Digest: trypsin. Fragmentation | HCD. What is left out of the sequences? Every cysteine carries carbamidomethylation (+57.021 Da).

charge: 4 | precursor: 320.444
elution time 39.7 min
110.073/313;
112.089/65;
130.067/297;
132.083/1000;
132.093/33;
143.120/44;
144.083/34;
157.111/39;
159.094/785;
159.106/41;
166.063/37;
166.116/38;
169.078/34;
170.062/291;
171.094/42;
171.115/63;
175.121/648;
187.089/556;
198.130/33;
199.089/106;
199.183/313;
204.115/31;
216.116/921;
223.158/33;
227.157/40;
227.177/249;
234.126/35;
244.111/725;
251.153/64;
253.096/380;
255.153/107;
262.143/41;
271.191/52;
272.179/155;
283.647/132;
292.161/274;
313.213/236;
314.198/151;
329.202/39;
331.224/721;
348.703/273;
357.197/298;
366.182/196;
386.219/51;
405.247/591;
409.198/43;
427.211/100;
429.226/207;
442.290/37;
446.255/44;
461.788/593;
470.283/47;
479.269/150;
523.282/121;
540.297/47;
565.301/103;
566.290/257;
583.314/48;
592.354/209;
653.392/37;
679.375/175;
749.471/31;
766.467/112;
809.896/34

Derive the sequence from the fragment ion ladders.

The precursor has m/z 320.444 and charge 4+, which gives a neutral mass of 1277.747 Da.

With water plus a proton (19.018) as the starting point, the y ladder from the C-terminus reads:
y1 175.121: +156.103 = R
y2 331.224: +156.103 = R
y3 446.255: +115.031 = D
y4 583.314: +137.059 = H
Last y ion to MH+: 695.44 = an open gap

In the b series, reading runs from the N-terminus and begins at a proton (1.007):
b2 171.115: +170.108 = a gap that could be A + V, or G + L/I
b3 357.197: +186.082 = W
b4 470.283: +113.086 = L/I

Between the cleavages of b 470.283 and y 583.314, by the precursor mass: 226.16 = possibly L/I + L/I

Combined: [170.108]WL[226.16]HDRR. These steps give only the mass of each gap. L stands for leucine or isoleucine, which have the same mass.

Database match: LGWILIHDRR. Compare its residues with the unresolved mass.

170.108: LG, 170.106 by calculation
226.16: LI, 226.168 by calculation
The peptide's calculated mass is 1277.736 Da.

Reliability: 0.99
Ion assignments: 110.073 is immonium H, 112.089 is immonium R-NH3, 143.120 is a2, 157.111 is y1-H2O, 159.094 is immonium W, 166.116 is y2 2+, 171.115 is b2, 175.121 is y1, 199.183 is internal-IL-CO, 216.116 is internal-GW-CO, 223.158 is internal-IH-CO, 227.177 is internal-IL, 244.111 is internal-GW, 251.153 is internal-IH, 253.096 is internal-HD, 283.647 is y4-NH3 2+, 292.161 is y4 2+, 313.213 is y2-H2O, 314.198 is y2-NH3, 329.202 is a3, 331.224 is y2, 348.703 is y5 2+, 357.197 is b3, 366.182 is internal-IHD, 405.247 is y6 2+, 409.198 is internal-HDR, 429.226 is y3-NH3, 442.290 is a4, 446.255 is y3, 461.788 is y7 2+, 470.283 is b4, 479.269 is internal-LIHD, 565.301 is y4-H2O, 566.290 is y4-NH3, 583.314 is y4, 679.375 is y5-NH3